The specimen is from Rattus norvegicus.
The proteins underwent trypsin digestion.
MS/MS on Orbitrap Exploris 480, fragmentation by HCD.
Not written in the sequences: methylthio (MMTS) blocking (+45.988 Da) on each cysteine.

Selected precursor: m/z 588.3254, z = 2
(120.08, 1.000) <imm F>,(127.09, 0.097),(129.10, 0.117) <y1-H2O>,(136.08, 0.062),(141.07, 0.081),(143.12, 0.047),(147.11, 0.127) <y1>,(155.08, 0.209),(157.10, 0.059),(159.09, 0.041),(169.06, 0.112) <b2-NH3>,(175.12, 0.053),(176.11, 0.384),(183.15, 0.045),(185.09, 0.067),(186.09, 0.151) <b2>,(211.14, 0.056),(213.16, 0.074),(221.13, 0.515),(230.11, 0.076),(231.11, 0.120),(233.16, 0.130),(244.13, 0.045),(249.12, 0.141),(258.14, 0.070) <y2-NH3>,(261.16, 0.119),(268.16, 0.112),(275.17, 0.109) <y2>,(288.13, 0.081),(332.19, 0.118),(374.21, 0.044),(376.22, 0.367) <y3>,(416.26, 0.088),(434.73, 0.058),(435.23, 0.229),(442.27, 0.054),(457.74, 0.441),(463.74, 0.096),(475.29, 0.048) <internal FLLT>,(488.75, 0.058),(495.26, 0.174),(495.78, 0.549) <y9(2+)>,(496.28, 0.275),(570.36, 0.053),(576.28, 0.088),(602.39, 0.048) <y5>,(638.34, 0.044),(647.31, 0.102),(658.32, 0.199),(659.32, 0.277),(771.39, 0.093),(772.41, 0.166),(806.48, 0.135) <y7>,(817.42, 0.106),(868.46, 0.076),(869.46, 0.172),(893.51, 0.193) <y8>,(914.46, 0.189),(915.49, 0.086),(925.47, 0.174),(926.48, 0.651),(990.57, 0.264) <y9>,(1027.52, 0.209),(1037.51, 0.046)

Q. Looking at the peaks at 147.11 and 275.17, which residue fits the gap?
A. They sit 128.06 apart, and that matches glutamine (Q) (residue mass 128.06).

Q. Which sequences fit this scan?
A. ANPSGFLLTQK - near certain, 99%
Looks chimeric with: FTGPLYYANK (2+, m/z 587.30): 249.12: b2; 261.16: y2; 332.19: y3; 495.26: y4; 658.32: y5; 868.46: y7; 925.47: y8